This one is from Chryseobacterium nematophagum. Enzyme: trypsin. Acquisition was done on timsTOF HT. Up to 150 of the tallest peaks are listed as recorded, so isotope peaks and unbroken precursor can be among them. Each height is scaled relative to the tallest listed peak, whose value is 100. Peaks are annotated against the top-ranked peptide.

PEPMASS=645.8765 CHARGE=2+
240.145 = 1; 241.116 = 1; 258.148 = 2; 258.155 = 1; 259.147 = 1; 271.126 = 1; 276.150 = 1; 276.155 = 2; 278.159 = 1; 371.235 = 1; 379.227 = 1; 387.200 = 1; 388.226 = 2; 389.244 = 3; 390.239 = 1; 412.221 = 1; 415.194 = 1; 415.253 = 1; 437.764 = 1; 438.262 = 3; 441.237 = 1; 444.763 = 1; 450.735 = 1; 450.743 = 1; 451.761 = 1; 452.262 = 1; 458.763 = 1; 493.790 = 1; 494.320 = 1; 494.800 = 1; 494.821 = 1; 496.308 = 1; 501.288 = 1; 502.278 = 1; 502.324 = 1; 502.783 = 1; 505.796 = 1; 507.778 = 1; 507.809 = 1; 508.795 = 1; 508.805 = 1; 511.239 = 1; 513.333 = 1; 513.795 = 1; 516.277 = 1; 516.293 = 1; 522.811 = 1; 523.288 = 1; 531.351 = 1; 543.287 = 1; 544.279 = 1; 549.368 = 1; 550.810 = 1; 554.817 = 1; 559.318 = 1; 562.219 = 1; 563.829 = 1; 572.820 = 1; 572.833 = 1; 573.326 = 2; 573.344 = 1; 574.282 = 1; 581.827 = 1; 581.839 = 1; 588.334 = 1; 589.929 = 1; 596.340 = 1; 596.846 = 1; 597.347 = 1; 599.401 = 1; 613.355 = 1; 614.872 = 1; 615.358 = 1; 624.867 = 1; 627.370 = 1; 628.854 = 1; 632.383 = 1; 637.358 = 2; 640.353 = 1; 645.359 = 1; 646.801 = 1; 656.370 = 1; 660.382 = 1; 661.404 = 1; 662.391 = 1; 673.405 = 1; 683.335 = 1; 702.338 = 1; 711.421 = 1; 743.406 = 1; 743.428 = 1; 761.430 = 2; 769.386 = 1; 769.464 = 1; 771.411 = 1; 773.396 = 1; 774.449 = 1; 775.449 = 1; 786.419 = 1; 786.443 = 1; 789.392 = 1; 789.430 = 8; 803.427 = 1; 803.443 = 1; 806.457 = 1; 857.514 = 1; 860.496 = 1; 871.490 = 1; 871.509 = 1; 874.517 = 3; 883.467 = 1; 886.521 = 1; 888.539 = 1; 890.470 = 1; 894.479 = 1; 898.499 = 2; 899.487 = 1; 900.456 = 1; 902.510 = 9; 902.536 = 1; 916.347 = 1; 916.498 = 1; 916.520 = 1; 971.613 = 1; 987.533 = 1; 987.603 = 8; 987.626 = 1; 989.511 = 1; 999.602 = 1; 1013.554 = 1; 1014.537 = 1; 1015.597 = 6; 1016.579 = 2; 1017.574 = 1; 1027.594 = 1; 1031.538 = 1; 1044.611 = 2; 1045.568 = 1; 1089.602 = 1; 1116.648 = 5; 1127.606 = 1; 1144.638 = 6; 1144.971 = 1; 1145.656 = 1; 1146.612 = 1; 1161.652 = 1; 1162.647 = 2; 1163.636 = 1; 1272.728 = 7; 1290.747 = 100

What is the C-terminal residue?
Lysine, symbol K.

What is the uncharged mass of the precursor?
1289.738 Da, from (m/z − 1.00728) × 2.

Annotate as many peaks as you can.
258.148	y2-H2O
276.155	y2
371.235	y3-H2O
389.244	y3
415.194	int. REE
451.761	b7(2+)
458.763	y7(2+)
502.324	y4
513.333	b4-H2O
513.795	y8-H2O(2+)
522.811	y8(2+)
531.351	b4
543.287	int. KREE
572.820	b9(2+)
596.340	y9(2+)
596.846	y9(2+) isotope
597.347	y9(2+) 2nd isotope
613.355	y5-H2O
637.358	precursor-NH3(2+)
660.382	b5
761.430	a6
771.411	b6-H2O
789.430	b6
874.517	a7
898.499	y7-H2O
899.487	y7-NH3
902.510	b7
916.520	y7
987.603	a8
1015.597	b8
1027.594	y8-NH3
1044.611	y8
1116.648	a9
1127.606	b9-NH3
1144.638	b9
1290.747	precursor

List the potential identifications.
VFKREEILEK (confident, 99%)